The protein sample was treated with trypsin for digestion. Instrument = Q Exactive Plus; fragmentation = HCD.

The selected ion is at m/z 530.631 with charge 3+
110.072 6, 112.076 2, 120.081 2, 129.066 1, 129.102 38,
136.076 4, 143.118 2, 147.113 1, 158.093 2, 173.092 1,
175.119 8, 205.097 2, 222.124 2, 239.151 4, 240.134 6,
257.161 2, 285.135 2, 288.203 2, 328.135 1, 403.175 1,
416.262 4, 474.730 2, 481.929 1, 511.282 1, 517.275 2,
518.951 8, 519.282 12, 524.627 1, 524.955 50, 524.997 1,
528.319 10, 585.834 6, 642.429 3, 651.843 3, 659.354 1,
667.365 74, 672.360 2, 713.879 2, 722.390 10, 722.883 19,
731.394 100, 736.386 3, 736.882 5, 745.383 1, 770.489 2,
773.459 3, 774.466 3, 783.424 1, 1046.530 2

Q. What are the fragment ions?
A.
m/z 175.12: y1
m/z 288.20: y2
m/z 416.26: y3
m/z 642.43: y5
m/z 770.49: y6
m/z 528.32: y8++
m/z 585.83: y9++
m/z 667.37: y10++
m/z 731.39: y11++
m/z 257.16: b2
m/z 474.73: b7++
m/z 651.84: b10++
m/z 158.09: y1-NH3
m/z 722.39: y11-H2O++
m/z 722.88: y11-NH3++
m/z 239.15: b2-H2O
m/z 240.13: b2-NH3
m/z 120.08: b2-H2O++
m/z 524.63: parent-H2O+++
m/z 524.96: parent-NH3+++
m/z 136.08: imm. Y

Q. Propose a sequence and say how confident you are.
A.
1. KQYDREQLLQLR (0.99)

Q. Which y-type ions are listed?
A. y1, y2, y3, y5, y6, y8, y9, y10 and y11.

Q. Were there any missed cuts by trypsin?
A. 2 in total, after K1 and R5.